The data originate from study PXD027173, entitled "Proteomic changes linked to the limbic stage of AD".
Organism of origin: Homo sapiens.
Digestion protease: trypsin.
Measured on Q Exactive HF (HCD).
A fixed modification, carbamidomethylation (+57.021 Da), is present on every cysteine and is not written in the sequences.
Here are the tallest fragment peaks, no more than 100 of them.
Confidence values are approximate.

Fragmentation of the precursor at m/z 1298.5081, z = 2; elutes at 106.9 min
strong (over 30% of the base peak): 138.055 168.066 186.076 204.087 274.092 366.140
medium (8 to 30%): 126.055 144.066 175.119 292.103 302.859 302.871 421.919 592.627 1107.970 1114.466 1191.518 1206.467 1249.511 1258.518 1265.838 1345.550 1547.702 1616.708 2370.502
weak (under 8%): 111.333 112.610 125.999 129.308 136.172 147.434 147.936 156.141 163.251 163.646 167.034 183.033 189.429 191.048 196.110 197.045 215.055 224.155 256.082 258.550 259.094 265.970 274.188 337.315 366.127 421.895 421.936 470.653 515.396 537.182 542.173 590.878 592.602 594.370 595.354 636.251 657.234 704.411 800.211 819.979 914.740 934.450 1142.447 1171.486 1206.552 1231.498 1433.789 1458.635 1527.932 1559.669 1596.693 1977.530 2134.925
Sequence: TLSQS[Phospho]S[Phospho]ESGTLSSGPPGHTMEVSC
Confidence: 20%
Competing matches: TLS[Phospho]QS[Phospho]SESGTLSSGPPGHTMEVSC (confidence 15%); TLS[Phospho]QSS[Phospho]ESGTLSSGPPGHTMEVSC (confidence 10%); TLSQS[Phospho]SES[Phospho]GTLSSGPPGHTMEVSC (confidence 10%)
Positional isomers that this scan does not fully resolve.
Measured neutral mass: 2595.002 Da
Annotated peaks under the best match: y10 (1114.466) | y22-H3PO4++ (1142.447) | y11 (1171.486) | p-H3PO4++ (1249.511) | y12 (1258.518) | y13 (1345.550) | y14 (1458.635) | y15 (1559.669) | y16 (1616.708)